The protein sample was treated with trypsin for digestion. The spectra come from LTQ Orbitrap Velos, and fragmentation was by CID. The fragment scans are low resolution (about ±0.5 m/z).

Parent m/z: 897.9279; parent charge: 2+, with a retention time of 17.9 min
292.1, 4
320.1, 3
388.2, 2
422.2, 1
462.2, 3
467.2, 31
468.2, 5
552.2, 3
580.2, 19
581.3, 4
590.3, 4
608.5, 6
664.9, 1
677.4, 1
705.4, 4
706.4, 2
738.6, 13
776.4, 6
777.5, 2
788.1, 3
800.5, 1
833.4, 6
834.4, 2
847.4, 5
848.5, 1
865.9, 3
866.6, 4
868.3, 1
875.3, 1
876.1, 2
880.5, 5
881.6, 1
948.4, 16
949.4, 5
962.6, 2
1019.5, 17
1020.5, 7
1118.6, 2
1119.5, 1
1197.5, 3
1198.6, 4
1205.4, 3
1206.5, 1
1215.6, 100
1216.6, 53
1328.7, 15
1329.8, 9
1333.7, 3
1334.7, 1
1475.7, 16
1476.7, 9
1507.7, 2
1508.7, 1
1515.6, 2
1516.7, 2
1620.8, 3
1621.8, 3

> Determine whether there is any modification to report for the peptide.
Yes, it has carbamidomethylation on the N-terminus, oxidation on M3 and propionamide on C12.

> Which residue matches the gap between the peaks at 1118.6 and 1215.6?
The gap equals 97.0 and corresponds to proline (P), which has a residue mass of 97.1.

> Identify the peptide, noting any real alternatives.
(cam)-YVM(ox)LPVADQDQC(pam)IR (85%)

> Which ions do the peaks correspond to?
292.1: a2
320.1: b2
462.2: y3
467.2: b3
468.2: b3 iso1
552.2: a4
580.2: b4
581.3: b4 iso1
590.3: y4
608.5: y10^2
705.4: y5
706.4: y5 iso1
738.6: y12^2
776.4: b6
777.5: b6 iso1
788.1: y13^2
833.4: y6
834.4: y6 iso1
847.4: b7
848.5: b7 iso1
948.4: y7
949.4: y7 iso1
962.6: b8
1019.5: y8
1020.5: y8 iso1
1118.6: y9
1119.5: y9 iso1
1197.5: y10-H2O
1198.6: y10-NH3
1215.6: y10
1216.6: y10 iso1
1328.7: y11
1329.8: y11 iso1
1333.7: b11
1334.7: b11 iso1
1475.7: y12
1476.7: y12 iso1
1507.7: b12
1508.7: b12 iso1
1620.8: b13
1621.8: b13 iso1

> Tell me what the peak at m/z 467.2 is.
The m/z 467.2 peak is b3, meaning the first 3 residues (YVM), charge 1+.

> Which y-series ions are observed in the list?
y3, y4, y5, y6, y7, y8, y9, y10, y11, y12 and y13.

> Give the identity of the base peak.
m/z 1215.6 is y10: the last 10 residues (PVADQDQCIR), charge 1+.